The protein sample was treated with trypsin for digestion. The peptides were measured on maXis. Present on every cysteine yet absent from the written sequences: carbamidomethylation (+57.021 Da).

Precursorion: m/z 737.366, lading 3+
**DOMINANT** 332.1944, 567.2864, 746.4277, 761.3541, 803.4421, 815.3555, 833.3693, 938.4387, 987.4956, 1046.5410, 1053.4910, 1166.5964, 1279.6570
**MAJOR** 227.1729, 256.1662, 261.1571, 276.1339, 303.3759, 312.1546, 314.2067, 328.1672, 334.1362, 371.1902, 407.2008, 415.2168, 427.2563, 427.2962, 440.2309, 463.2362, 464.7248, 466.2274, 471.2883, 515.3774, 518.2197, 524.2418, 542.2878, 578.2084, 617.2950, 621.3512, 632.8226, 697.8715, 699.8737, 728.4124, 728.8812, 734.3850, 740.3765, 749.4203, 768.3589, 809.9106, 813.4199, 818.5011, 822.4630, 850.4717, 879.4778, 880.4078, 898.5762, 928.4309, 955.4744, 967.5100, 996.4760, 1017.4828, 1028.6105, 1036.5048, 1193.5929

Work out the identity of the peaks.
| m/z | ion |
|---|---|
| 261.1571 | y2 +NK |
| 332.1944 | y3 +A |
| 463.2362 | y4 +M |
| 746.4277 | y7 +GLL |
| 803.4421 | y8 +G |
| 1046.5410 | y10 +DQ |
| 1193.5929 | y11 +F |
| 632.8226 | y12++ +A |
| 617.2950 | b5 |
| 833.3693 | b7 +ES |
| 1017.4828 | b9 +LA |
| 815.3555 | b7-H2O |
| 928.4309 | b8-H2O |

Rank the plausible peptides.
QM[+15.9949]LDLESLAFDQGGLLMANK (confident)